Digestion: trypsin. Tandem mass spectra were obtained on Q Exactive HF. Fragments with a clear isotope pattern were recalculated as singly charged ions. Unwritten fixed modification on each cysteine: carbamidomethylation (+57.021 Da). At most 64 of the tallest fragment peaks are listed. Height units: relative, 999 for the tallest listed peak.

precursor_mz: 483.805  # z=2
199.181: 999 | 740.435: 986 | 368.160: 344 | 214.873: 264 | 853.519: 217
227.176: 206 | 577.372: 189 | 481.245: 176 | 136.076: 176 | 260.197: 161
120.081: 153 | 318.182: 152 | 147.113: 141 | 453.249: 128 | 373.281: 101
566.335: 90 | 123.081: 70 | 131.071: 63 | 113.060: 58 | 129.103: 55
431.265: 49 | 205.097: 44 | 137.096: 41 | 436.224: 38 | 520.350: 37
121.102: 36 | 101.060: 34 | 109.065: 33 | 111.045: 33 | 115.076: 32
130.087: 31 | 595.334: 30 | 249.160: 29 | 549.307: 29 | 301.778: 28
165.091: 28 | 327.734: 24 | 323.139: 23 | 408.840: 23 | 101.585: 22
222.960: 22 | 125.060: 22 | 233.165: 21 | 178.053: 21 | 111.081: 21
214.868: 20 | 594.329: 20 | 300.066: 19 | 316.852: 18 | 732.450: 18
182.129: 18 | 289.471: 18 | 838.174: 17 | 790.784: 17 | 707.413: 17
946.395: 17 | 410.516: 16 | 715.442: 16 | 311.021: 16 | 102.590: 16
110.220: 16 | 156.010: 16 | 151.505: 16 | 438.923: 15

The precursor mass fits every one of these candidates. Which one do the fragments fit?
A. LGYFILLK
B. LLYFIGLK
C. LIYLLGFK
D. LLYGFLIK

D: LLYGFLIK. Matching b and y ions: 7 for A, 7 for B, 5 for C and 10 for D.

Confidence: 99%
Identified fragments: 147.11 is y1, 260.20 is y2, 373.28 is y3, 520.35 is y4, 577.37 is y5, 740.44 is y6, 853.52 is y7, 227.18 is b2, 594.33 is b5, 707.41 is b6, 129.10 is y1-H2O, 130.09 is y1-NH3, 199.18 is a2, 566.34 is a5, 205.10 is internal GF, 318.18 is internal GFL, 368.16 is internal YGF, 431.27 is internal GFLI, 481.25 is internal LYGF, 120.08 is immonium F, 136.08 is immonium Y